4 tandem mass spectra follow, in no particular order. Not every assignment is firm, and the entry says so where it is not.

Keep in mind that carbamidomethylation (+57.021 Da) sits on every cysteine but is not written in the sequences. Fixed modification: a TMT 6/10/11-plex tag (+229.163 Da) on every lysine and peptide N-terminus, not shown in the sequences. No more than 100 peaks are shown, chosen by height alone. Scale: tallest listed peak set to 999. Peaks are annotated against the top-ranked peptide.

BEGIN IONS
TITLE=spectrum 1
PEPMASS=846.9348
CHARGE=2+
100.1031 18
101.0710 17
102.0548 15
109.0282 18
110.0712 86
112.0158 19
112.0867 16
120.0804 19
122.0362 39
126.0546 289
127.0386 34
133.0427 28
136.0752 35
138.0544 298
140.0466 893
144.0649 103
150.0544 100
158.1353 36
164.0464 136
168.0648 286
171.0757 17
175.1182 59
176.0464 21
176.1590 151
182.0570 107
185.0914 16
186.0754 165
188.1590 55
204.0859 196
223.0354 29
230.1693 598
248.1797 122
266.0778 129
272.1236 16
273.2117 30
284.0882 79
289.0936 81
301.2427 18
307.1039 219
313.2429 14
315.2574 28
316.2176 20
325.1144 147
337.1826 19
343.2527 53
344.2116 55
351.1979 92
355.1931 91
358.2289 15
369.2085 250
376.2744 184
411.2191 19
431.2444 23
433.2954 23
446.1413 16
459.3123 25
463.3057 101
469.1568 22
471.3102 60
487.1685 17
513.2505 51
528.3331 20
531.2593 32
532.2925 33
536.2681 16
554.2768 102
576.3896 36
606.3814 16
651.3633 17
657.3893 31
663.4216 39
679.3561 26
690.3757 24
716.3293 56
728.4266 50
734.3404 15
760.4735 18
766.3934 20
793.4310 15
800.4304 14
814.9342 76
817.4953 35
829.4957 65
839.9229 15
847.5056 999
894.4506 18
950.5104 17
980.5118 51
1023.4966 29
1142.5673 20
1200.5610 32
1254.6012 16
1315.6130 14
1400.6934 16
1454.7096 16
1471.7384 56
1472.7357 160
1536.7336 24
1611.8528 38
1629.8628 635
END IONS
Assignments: y1 +K at 376.2744 | b1 +N at 344.2116 | b2 +S at 431.2444 | b3 +T at 532.2925 | b4 +F at 679.3561 | b5 +S at 766.3934 | b6 +Q at 894.4506 | b7 +E at 1023.4966 | y2-CH4SO at 459.3123 | y3-CH4SO at 606.3814 | y6-CH4SO at 950.5104 | a1 at 316.2176 | a4 at 651.3633 | precursor-CH4SO(2+) at 814.9342 | imm(Q) at 101.0710 | imm(E) at 102.0548 | imm(F) at 120.0804 | cleaved tag at 230.1693
Ranking:
* NSTFSQEFM(ox)K (prob. 70%)
* another sequence or form (prob. 30%)
Precursor neutral mass: 1691.855 Da

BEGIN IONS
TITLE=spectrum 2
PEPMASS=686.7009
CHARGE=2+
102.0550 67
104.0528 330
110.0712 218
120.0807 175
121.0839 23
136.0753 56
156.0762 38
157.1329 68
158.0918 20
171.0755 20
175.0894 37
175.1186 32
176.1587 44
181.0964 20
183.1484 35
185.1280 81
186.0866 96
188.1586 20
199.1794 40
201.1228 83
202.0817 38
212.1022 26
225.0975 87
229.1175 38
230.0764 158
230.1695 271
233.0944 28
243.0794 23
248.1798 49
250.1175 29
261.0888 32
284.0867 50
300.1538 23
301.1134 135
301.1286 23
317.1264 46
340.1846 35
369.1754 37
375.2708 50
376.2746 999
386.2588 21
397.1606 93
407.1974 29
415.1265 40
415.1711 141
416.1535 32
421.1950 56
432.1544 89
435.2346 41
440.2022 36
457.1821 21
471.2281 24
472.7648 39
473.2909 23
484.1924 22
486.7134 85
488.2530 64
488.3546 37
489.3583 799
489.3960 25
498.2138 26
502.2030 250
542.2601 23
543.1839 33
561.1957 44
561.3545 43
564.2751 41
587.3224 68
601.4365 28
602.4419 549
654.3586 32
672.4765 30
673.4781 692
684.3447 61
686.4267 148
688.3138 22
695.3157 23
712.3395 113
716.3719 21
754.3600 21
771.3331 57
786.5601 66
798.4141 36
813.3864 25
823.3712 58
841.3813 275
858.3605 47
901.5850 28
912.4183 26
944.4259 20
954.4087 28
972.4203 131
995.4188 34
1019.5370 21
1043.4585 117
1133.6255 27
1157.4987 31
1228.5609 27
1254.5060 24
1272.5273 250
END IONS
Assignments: none
Ranking: unidentified
Precursor neutral mass: 1371.387 Da

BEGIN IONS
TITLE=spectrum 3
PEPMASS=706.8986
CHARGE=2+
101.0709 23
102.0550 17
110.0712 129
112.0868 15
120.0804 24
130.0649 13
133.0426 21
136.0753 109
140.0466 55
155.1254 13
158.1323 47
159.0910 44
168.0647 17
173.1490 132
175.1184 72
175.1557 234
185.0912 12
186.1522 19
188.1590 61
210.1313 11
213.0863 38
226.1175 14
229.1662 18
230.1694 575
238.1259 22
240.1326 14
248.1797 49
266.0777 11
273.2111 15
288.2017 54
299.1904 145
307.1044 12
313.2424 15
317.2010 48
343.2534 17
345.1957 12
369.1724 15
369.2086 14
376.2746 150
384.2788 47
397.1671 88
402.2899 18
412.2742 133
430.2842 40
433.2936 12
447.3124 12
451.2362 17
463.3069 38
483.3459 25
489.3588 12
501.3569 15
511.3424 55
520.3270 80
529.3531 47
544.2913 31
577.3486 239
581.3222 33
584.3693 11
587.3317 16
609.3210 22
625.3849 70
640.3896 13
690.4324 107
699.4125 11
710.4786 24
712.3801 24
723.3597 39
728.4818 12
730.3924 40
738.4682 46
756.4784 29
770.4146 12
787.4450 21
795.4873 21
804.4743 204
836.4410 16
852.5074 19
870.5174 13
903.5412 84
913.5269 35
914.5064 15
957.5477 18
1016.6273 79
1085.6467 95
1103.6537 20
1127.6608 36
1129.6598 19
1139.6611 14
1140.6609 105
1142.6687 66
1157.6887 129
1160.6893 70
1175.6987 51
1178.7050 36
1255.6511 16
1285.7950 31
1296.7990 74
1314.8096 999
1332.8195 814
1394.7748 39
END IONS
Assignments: none
Ranking: unassigned
Precursor neutral mass: 1411.783 Da

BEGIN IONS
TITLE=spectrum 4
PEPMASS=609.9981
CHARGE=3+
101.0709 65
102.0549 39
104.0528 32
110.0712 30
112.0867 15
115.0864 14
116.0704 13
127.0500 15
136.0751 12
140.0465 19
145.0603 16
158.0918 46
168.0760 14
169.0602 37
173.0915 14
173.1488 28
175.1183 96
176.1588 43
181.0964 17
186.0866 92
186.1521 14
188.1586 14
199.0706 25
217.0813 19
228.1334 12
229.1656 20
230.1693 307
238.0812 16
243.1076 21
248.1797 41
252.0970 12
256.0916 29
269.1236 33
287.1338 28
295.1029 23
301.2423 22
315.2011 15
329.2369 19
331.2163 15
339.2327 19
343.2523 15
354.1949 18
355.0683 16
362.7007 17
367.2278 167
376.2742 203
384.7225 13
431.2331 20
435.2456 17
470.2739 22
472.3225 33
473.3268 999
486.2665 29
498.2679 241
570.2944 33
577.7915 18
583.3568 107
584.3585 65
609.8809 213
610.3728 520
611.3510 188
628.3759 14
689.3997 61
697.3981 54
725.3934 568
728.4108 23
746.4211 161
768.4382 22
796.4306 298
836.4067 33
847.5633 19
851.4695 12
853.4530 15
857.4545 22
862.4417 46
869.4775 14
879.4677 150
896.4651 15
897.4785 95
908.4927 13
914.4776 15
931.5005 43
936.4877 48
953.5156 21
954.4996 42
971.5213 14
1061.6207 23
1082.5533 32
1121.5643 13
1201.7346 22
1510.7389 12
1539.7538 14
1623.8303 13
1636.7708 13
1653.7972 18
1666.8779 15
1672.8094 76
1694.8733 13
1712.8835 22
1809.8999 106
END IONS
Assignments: y1 +K at 376.2742 | y2 +P at 473.3268 | y4 +SE at 689.3997 | y5 +G at 746.4211 | y7 +GQ at 931.5005 | b1 +H at 367.2278 | b2 +M at 498.2679 | b4 +IN at 725.3934 | b5 +A at 796.4306 | b6 +T at 897.4785 | b7 +G at 954.4996 | b8 +Q at 1082.5533 | b9(2+) +G at 570.2944 | y3-H2O at 584.3585 | y5-H2O at 728.4108 | y6-NH3 at 857.4545 | y7-NH3 at 914.4776 | b4-H2O(2+) at 354.1949 | b6-H2O at 879.4677 | b7-H2O at 936.4877 | b9-H2O at 1121.5643 | a1 at 339.2327 | a2 at 470.2739 | a3 at 583.3568 | a4 at 697.3981 | a5 at 768.4382 | a6 at 869.4775 | internal-GS-H2O at 127.0500 | internal-GS at 145.0603 | internal-NA-CO at 158.0918 | internal-AT at 173.0915 | internal-NA at 186.0866 | internal-SE-H2O at 199.0706 | internal-SE at 217.0813 | internal-IN at 228.1334 | internal-GQG at 243.1076 | internal-NAT-H2O at 269.1236 | internal-NAT at 287.1338 | imm(Q) at 101.0709 | imm(E) at 102.0549 | imm(M) at 104.0528 | imm(H) at 110.0712 | cleaved tag at 230.1693
Ranking:
* HMINATGQGSEPK (prob. 99%)
Mass error: +0.6 ppm
Protein: Uncharacterized protein (NEMVEDRAFT_v1g152419, A7TAH9)
Precursor neutral mass: 1826.972 Da
Order not shown by the fragments: I3-N4, S10-E11

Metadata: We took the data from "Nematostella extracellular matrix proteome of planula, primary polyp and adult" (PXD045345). Organism of origin: Nematostella vectensis. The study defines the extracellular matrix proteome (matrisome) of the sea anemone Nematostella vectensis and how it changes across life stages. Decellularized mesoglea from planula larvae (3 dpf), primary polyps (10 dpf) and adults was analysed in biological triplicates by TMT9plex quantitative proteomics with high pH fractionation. The peptides result from digestion with trypsin. Spectrometer: Q Exactive.